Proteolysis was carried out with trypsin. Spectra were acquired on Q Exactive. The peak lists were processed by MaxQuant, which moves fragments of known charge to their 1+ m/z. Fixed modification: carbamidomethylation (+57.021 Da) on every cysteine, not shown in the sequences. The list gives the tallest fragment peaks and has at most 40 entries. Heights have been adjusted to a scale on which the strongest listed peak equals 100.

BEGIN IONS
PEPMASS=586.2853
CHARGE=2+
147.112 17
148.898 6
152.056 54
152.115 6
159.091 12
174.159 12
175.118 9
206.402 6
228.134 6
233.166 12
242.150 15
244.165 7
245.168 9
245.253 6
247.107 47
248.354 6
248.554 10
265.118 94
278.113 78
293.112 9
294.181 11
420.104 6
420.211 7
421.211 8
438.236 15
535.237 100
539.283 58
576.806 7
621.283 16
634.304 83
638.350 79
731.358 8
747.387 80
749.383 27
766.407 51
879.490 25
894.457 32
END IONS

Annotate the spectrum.
147.112 (y1 +K); 420.211 (y4 +GSE); 535.237 (y5 +N[+0.9840]); 634.304 (y6 +V); 747.387 (y7 +I); 894.457 (y8 +F); 278.113 (b3 +GGY)

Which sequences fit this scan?
1) GGYFIVN[+0.9840]GSEK: 0.98

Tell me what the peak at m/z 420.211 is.
Ion: y4. m/z: 420.211. Corresponds to the last 4 residues (GSEK), charge 1+.